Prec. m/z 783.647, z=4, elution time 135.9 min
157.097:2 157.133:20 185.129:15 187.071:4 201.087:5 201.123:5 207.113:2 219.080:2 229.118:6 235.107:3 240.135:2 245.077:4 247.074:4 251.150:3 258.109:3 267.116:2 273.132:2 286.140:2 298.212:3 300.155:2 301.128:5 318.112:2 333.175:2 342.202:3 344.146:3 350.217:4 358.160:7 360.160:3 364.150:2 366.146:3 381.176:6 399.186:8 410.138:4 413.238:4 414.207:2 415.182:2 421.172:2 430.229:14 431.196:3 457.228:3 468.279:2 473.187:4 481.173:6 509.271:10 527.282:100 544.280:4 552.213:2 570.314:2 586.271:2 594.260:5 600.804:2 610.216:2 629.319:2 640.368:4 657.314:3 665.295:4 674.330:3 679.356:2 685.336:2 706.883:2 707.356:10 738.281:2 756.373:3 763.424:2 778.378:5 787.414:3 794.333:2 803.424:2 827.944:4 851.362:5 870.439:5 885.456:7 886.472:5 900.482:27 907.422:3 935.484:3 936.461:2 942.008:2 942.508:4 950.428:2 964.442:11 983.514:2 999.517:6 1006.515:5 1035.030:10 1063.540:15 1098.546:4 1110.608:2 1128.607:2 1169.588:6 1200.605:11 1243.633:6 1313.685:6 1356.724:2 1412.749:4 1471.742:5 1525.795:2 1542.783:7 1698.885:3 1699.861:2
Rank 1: ALIDMYAEGVADLDEIVLHYPYIPPGEK 0.99
PTMs: none; Calculated mass: 3130.5573 Da; Share of listed intensity explained: 72%; Cleavages seen: 22 of 27; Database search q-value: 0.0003; Protein: Glutathione S-transferase alpha-3 (Gsta3, P04904); Protein's organism: Rattus norvegicus; Precursor neutral mass: 3130.559 Da; Order not fixed by the main ion series: A1-L2, Y6-A7, V10-A11, G26-K28
Interpreted peaks:
333.175 → y_3+
430.229 → y_4+
527.282 → y_5+
640.368 → y_6+
803.424 → y_7+
900.482 → y_8+
1063.540 → y_9+
1200.605 → y_10+
600.804 → y_10++
1313.685 → y_11+
1412.749 → y_12+
706.883 → y_12++
763.424 → y_13++
827.944 → y_14++
885.456 → y_15++
942.008 → y_16++
999.517 → y_17++
185.129 → b_2+
298.212 → b_3+
413.238 → b_4+
544.280 → b_5+
778.378 → b_7+
907.422 → b_8+
964.442 → b_9+
509.271 → y_5-H2O+
157.133 → a_2+
157.097 → internal-GV
187.071 → internal-EG
201.087 → internal-AE
201.123 → internal-ID-CO
207.113 → internal-YA-CO
219.080 → internal-DM-CO
229.118 → internal-ID
235.107 → internal-YA
245.077 → internal-DE
247.074 → internal-DM
251.150 → internal-LH
258.109 → internal-AEG
273.132 → internal-HY-CO
286.140 → internal-EGV
300.155 → internal-ADL
301.128 → internal-HY
342.202 → internal-LID
344.146 → internal-DLD
350.217 → internal-VLH
358.160 → internal-LDE
360.160 → internal-IDM
364.150 → internal-YAE
366.146 → internal-MYA
381.176 → internal-PPGE
410.138 → internal-DMY
415.182 → internal-ADLD
421.172 → internal-YAEG
457.228 → internal-DEIV
473.187 → internal-DLDE
481.173 → internal-DMYA
942.508 → y_16++ iso1

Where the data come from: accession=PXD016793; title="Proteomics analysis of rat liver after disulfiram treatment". The sample under study is from Rattus norvegicus. Proteins were proteolysed with trypsin. Spectra from Q Exactive, fragmentation method HCD.